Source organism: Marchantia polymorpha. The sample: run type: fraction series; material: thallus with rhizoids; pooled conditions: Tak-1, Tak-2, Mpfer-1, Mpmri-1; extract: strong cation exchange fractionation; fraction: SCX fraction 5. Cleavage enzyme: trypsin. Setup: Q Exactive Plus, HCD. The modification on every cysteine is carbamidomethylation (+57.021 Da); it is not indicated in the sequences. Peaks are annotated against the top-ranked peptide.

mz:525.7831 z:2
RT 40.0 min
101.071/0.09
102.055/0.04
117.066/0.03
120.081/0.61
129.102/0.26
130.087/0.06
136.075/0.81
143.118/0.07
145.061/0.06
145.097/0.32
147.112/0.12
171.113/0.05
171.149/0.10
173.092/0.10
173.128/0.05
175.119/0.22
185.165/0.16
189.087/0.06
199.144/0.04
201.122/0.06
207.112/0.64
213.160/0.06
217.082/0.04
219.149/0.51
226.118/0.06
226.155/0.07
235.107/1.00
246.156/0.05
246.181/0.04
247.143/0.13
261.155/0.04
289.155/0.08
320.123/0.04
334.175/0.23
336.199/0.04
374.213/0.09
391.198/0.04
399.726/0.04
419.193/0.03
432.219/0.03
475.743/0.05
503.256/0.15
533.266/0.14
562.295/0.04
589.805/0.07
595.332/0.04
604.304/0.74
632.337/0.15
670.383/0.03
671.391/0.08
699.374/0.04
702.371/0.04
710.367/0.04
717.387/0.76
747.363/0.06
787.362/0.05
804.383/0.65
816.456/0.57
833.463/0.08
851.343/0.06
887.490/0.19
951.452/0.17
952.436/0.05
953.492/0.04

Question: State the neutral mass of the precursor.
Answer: 1049.552 Da, obtained as 2 × (m/z − 1.00728).

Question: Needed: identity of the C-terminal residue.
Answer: Residue: arginine (R).

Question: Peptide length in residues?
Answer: Its length is 9 residues.

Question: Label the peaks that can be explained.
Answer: 175.119 y1 | 246.156 y2 | 374.213 y3 | 503.256 y4 | 604.304 y5 | 717.387 y6 | 816.456 y7 | 887.490 y8 | 235.107 b2 | 334.175 b3 | 699.374 y6-H2O | 399.726 y7-H2O(2+) | 207.112 a2 | 143.118 internal AV-CO | 171.113 internal AV | 185.165 internal VL-CO | 213.160 internal VL | 101.071 immonium Q | 102.055 immonium E | 136.075 immonium Y

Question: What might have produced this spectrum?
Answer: YAVLTEQAR
Chance of being right: 99%
Other candidates: n/a